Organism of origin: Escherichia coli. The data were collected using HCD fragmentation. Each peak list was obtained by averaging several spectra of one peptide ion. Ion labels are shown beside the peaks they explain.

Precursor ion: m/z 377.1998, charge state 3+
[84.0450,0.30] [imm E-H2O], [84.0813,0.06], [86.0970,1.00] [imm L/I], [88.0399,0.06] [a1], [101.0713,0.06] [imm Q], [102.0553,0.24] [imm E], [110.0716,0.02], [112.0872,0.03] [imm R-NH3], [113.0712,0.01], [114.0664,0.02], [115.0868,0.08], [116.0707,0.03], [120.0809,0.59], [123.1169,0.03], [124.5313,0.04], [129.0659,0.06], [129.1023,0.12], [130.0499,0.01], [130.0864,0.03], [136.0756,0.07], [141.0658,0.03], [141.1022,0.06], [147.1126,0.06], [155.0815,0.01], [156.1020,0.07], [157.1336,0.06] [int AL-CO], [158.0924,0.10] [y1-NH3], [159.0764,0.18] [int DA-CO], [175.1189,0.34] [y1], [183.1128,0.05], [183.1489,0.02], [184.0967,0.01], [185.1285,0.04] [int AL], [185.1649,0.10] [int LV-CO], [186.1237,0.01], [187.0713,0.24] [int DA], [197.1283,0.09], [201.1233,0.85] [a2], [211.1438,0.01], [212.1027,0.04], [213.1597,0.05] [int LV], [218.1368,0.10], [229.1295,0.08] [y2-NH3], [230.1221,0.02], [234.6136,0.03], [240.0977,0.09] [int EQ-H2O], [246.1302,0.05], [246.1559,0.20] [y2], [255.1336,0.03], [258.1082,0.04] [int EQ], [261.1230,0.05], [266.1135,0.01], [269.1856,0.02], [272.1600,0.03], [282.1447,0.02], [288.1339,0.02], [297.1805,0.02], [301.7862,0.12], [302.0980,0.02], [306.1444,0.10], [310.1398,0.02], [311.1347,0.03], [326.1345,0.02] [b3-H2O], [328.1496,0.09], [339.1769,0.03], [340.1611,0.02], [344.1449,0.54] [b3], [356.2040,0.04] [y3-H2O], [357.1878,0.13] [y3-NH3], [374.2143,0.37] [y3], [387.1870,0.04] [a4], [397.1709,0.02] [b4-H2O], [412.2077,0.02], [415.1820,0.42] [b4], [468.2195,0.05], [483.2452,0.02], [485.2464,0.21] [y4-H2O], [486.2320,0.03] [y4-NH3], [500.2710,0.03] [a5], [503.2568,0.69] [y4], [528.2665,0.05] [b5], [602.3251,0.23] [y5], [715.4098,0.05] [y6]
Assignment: DIDALVEQAR (99%)
Modified residues: none | Chemical formula: C47H80N14O18 | Intensity explained: 73% | Protein match: Uncharacterized protein YbeL (ybeL, P0AAT9) | Protein positions: 25-34 | Organism: Escherichia coli